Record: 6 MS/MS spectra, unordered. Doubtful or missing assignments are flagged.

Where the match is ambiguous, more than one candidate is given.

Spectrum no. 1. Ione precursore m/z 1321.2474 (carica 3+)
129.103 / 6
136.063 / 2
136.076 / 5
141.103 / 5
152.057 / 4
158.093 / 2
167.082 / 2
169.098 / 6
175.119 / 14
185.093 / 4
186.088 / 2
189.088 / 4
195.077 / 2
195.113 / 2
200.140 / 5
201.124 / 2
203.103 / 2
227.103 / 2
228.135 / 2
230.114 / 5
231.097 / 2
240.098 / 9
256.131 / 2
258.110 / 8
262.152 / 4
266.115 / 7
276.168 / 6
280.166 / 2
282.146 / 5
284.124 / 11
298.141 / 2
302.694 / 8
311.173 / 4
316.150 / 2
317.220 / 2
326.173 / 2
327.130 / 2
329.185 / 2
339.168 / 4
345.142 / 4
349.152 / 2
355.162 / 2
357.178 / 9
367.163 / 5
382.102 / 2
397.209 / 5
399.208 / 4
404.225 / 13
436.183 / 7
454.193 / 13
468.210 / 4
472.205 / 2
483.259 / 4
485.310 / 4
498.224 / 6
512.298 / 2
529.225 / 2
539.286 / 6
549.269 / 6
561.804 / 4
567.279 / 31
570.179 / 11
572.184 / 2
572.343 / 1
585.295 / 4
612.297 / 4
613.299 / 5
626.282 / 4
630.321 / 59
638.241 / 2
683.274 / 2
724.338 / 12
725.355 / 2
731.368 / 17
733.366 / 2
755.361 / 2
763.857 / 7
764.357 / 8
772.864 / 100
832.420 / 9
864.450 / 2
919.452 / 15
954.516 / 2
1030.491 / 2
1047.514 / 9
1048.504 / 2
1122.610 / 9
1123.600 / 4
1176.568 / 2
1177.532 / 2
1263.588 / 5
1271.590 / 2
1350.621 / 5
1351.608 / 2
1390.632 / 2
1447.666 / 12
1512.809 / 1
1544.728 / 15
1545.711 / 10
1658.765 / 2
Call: unknown

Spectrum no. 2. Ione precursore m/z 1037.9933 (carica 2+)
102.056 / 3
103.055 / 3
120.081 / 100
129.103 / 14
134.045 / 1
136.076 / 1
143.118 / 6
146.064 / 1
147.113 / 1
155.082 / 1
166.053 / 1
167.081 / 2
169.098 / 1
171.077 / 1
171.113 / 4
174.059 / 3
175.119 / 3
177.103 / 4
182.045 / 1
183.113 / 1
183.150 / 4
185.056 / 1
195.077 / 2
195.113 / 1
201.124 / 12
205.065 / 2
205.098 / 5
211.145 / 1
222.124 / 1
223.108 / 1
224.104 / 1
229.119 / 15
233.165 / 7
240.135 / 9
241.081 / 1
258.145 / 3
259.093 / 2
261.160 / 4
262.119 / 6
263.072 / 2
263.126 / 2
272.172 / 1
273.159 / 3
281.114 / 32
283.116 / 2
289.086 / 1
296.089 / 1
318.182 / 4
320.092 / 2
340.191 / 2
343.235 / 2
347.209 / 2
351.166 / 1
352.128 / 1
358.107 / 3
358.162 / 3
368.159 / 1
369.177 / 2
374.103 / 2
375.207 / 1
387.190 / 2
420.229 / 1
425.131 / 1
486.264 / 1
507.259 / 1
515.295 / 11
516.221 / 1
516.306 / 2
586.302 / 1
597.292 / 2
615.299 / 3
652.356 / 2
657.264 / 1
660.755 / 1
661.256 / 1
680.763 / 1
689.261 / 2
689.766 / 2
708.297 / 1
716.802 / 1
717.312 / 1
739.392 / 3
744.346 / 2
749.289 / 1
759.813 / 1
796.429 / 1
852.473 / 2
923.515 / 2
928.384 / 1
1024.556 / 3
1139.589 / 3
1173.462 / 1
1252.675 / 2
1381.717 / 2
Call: no confident match

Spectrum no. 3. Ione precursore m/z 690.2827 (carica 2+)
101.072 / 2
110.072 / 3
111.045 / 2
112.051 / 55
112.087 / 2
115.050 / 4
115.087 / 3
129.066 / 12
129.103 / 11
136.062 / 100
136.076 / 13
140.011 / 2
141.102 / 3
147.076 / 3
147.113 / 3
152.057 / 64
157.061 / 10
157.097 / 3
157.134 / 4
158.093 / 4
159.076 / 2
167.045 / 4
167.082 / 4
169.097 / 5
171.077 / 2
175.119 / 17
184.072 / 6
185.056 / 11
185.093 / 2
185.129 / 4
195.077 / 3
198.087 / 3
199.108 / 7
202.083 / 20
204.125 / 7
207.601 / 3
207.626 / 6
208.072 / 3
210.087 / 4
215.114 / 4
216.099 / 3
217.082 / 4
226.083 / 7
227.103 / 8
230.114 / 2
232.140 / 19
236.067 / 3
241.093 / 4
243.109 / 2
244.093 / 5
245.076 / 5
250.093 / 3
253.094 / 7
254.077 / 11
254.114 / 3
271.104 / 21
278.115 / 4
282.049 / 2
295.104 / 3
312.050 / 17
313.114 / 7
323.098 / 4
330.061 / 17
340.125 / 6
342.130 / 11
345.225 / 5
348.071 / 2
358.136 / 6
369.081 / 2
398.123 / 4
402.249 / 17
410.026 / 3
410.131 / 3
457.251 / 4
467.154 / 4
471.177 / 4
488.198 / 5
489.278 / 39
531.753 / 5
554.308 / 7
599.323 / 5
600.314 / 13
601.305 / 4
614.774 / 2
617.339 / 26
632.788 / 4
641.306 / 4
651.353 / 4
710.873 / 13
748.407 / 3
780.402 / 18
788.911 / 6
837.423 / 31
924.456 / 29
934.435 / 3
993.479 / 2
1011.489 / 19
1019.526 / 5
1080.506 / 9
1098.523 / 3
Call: SNS[+79.9663]SSGYQSGLGR (confidence 0.90) or S[+79.9663]NSSSGYQSGLGR (confidence 0.10)
Annotated peaks (top candidate):
m/z 489.278: y(5)
m/z 837.423: y(8)
m/z 924.456: y(9)
m/z 617.339: y(6)
m/z 271.104: b(3)-H3PO4
m/z 202.083: b(2)
m/z 1011.489: y(10)
m/z 232.140: y(2)
m/z 780.402: y(7)
m/z 402.249: y(4)
m/z 175.119: y(1)
m/z 600.314: y(6)-NH3
m/z 136.076: immonium Y
m/z 185.056: b(2)-NH3
m/z 1080.506: y(11)-H3PO4
m/z 184.072: b(2)-H2O
m/z 358.136: b(4)-H3PO4
m/z 599.323: y(6)-H2O
m/z 345.225: y(3)
m/z 215.114: y(2)-NH3
m/z 158.093: y(1)-NH3
m/z 101.072: immonium Q
m/z 369.081: b(3)
m/z 993.479: y(10)-H2O
m/z 112.087: immonium R-NH3

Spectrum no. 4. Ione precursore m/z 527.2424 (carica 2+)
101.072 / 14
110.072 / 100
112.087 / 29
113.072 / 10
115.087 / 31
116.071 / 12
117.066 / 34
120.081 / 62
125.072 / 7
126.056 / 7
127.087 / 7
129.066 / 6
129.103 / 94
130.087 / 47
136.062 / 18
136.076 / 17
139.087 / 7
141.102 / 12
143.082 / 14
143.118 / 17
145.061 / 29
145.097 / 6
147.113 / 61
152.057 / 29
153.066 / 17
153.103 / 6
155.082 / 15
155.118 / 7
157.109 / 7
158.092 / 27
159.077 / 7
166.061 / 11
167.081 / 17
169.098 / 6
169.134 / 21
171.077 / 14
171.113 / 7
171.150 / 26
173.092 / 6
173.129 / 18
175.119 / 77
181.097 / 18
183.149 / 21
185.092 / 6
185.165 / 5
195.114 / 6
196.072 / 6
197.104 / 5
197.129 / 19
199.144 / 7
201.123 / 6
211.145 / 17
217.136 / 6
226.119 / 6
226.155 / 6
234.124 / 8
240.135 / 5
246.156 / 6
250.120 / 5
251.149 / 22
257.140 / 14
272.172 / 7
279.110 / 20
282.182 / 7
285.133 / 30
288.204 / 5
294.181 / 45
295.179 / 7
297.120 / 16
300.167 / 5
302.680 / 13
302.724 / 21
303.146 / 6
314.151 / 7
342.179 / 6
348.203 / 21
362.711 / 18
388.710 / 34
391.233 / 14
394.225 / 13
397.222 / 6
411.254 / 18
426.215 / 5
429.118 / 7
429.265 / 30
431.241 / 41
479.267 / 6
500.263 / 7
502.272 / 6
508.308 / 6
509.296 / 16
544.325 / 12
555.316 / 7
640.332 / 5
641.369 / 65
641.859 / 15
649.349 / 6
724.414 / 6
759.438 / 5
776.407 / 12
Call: GSST[+79.9663]PLHFK (confidence 0.95)
Annotated peaks:
m/z 110.072: immonium H
m/z 129.103: y(1)-H2O
m/z 120.081: immonium F
m/z 147.113: y(1)
m/z 130.087: y(1)-NH3
m/z 294.181: y(2)
m/z 431.241: y(3)
m/z 117.066: a(2)
m/z 145.061: b(2)
m/z 348.203: int PLH
m/z 362.711: y(6)-H3PO4^2
m/z 544.325: y(4)
m/z 295.179: y(2) iso1
m/z 724.414: y(6)-H3PO4

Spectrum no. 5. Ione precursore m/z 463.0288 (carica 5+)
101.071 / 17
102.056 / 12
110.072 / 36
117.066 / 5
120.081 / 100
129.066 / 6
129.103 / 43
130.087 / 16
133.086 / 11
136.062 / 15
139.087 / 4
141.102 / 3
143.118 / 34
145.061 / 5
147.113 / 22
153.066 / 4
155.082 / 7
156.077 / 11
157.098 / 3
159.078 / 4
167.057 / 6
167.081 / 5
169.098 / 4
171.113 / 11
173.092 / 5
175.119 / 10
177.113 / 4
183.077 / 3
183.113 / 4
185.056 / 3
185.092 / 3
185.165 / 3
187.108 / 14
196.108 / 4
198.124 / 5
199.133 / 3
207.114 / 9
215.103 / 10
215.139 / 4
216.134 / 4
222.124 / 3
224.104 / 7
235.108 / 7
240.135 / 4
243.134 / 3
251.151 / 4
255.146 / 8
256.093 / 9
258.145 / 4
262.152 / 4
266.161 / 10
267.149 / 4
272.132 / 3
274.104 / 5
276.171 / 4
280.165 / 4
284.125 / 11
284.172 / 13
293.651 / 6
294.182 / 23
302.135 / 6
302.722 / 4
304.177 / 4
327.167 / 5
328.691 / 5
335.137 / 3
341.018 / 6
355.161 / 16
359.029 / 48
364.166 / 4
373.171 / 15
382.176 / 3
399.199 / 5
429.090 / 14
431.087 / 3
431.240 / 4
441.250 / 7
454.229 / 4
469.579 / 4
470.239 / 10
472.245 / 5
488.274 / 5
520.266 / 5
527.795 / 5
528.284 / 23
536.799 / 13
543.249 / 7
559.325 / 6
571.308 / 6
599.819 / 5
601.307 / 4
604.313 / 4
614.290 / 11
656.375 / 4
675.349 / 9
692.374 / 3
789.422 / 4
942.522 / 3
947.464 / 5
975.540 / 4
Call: unknown

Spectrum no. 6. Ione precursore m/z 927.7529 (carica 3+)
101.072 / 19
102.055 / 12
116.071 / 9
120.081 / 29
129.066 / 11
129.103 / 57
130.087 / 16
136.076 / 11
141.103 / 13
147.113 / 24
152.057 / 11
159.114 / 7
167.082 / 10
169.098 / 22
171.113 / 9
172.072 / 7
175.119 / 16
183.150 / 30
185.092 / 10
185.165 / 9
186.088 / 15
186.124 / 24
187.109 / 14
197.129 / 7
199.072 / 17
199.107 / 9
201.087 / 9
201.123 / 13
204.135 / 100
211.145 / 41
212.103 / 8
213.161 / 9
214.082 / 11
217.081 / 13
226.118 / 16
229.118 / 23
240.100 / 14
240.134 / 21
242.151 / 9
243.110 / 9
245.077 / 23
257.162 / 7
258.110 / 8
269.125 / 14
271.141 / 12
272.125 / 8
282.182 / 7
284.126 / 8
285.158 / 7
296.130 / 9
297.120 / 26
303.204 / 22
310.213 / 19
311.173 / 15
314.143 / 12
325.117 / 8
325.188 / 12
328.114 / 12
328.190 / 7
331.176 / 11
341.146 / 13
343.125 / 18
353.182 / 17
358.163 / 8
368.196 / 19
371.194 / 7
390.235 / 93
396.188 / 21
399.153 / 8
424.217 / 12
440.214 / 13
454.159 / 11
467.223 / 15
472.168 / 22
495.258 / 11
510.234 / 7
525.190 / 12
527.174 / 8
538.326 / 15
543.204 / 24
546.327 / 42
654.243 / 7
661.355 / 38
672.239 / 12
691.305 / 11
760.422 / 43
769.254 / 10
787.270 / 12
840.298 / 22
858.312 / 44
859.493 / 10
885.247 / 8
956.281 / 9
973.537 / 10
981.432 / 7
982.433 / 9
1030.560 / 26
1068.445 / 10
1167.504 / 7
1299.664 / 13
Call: no confident match

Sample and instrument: The sample comes from Neurospora crassa. Spectra were acquired on Q Exactive.